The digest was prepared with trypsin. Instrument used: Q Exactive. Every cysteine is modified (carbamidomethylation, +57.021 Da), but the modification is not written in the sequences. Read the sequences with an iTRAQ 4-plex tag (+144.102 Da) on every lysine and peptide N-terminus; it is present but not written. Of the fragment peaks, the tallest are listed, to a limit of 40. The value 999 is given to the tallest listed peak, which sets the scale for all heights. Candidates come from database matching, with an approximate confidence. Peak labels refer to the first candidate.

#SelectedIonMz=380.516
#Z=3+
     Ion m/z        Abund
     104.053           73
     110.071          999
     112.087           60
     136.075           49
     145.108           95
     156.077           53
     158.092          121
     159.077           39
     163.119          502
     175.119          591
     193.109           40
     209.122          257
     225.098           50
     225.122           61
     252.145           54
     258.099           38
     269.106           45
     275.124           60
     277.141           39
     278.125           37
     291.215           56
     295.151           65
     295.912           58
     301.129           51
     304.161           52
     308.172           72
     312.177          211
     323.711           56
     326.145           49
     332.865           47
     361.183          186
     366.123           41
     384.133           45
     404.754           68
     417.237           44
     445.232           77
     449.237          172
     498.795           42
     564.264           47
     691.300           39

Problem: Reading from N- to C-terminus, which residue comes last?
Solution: Arginine, R.

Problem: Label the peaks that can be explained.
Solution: y1 +R = 175.119, y2 +H = 312.177, y3 +H = 449.237, y3^2+ = 225.122, y4 +D = 564.264, y6^3+ +HM = 278.125, b1 +Y = 308.172, b2 +H = 445.232, b4 +MD = 691.300, y1-NH3 = 158.092, y2-NH3 = 295.151, a2 = 417.237, int(HM) = 269.106, int(HH) = 275.124, int(HMD) = 384.133, M immonium = 104.053, H immonium = 110.071, R-NH3 immonium = 112.087, Y immonium = 136.075, whole tag = 145.108

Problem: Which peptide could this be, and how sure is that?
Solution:
* YHMDHHR, secure, 99%